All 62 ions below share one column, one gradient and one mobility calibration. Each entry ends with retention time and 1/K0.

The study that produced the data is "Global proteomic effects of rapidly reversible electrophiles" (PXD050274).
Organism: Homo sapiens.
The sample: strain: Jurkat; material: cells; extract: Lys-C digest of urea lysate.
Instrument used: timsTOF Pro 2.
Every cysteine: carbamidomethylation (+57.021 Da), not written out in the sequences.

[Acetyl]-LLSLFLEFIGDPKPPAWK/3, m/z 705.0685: 48.7 min, 1/K0 0.929
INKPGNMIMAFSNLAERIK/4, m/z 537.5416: 41.2 min, 1/K0 0.841
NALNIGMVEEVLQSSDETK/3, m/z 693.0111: 45.5 min, 1/K0 0.914
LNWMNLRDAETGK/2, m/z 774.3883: 32.4 min, 1/K0 1.035
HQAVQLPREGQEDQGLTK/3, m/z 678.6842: 22.2 min, 1/K0 0.863
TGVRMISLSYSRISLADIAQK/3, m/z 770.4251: 37.2 min, 1/K0 1.008
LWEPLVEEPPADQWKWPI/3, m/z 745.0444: 51.8 min, 1/K0 0.882
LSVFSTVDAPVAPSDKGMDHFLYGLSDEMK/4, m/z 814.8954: 44.0 min, 1/K0 1.036
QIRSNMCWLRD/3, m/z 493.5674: 29.0 min, 1/K0 0.748
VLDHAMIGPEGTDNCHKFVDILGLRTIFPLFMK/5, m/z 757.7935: 48.5 min, 1/K0 1.007
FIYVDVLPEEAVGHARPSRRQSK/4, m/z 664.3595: 30.3 min, 1/K0 0.896
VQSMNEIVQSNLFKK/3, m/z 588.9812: 33.8 min, 1/K0 0.846
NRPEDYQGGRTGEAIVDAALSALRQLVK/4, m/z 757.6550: 52.6 min, 1/K0 0.973
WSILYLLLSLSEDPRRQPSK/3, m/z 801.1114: 53.7 min, 1/K0 0.949
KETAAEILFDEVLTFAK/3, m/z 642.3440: 54.3 min, 1/K0 0.901
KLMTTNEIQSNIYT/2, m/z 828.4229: 30.6 min, 1/K0 1.037
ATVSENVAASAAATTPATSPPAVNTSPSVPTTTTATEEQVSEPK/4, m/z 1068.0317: 32.5 min, 1/K0 1.201
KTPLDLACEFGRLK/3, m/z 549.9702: 36.0 min, 1/K0 0.816
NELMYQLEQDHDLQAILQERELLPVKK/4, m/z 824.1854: 41.6 min, 1/K0 0.986
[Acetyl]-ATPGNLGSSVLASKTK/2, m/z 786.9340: 30.4 min, 1/K0 1.084
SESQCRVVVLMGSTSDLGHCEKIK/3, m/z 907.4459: 28.6 min, 1/K0 1.088
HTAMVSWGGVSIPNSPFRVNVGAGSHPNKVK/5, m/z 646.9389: 34.0 min, 1/K0 0.945
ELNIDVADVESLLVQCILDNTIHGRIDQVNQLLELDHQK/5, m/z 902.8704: 56.7 min, 1/K0 1.049
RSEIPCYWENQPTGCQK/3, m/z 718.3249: 27.9 min, 1/K0 0.863
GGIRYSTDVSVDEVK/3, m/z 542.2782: 26.3 min, 1/K0 0.820
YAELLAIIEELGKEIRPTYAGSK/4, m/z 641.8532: 53.1 min, 1/K0 0.893
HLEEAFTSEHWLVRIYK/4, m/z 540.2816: 34.7 min, 1/K0 0.771
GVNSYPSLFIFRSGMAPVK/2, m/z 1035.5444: 41.5 min, 1/K0 1.263
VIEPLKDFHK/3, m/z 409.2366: 25.9 min, 1/K0 0.716
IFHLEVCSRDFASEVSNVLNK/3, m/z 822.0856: 41.1 min, 1/K0 0.939
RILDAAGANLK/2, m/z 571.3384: 23.5 min, 1/K0 0.891
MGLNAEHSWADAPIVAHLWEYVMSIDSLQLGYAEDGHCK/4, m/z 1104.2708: 56.5 min, 1/K0 1.223
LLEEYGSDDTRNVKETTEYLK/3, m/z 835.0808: 28.7 min, 1/K0 1.033
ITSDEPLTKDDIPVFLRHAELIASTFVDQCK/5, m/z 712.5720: 50.5 min, 1/K0 0.952
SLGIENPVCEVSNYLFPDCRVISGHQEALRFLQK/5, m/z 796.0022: 45.6 min, 1/K0 0.971
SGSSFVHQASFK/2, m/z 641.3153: 22.5 min, 1/K0 0.908
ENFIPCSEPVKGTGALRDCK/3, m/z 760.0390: 27.0 min, 1/K0 0.985
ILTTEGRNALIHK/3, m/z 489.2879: 21.9 min, 1/K0 0.771
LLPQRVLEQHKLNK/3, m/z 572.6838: 23.0 min, 1/K0 0.822
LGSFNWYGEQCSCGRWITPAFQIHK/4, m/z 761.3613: 39.6 min, 1/K0 0.957
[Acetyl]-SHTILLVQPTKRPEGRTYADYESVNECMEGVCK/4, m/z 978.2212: 31.7 min, 1/K0 0.984
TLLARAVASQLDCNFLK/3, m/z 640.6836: 39.6 min, 1/K0 0.894
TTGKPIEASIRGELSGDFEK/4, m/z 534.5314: 29.9 min, 1/K0 0.874
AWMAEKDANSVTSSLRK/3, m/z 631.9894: 26.7 min, 1/K0 0.881
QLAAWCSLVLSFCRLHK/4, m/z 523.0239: 44.3 min, 1/K0 0.773
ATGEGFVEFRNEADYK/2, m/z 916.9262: 29.2 min, 1/K0 1.144
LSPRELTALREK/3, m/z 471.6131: 25.0 min, 1/K0 0.754
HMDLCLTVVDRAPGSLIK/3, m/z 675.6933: 35.7 min, 1/K0 0.942
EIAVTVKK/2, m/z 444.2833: 18.3 min, 1/K0 0.757
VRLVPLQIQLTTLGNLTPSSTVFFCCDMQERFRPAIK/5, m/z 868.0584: 47.3 min, 1/K0 1.052
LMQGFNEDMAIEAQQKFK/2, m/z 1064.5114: 34.8 min, 1/K0 1.269
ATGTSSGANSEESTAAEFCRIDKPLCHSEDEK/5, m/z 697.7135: 27.2 min, 1/K0 0.914
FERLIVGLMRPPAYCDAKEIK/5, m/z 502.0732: 33.9 min, 1/K0 0.821
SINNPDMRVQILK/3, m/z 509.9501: 29.3 min, 1/K0 0.748
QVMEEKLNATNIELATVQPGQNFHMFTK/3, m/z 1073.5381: 37.8 min, 1/K0 1.184
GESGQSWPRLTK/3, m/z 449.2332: 24.7 min, 1/K0 0.748
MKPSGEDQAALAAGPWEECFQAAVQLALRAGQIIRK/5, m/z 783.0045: 53.9 min, 1/K0 1.000
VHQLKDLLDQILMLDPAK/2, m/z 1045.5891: 50.7 min, 1/K0 1.216
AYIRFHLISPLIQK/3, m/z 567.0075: 36.1 min, 1/K0 0.827
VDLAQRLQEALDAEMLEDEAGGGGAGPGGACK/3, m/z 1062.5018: 45.4 min, 1/K0 1.031
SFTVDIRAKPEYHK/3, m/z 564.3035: 24.0 min, 1/K0 0.865
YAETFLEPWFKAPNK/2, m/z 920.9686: 40.2 min, 1/K0 1.124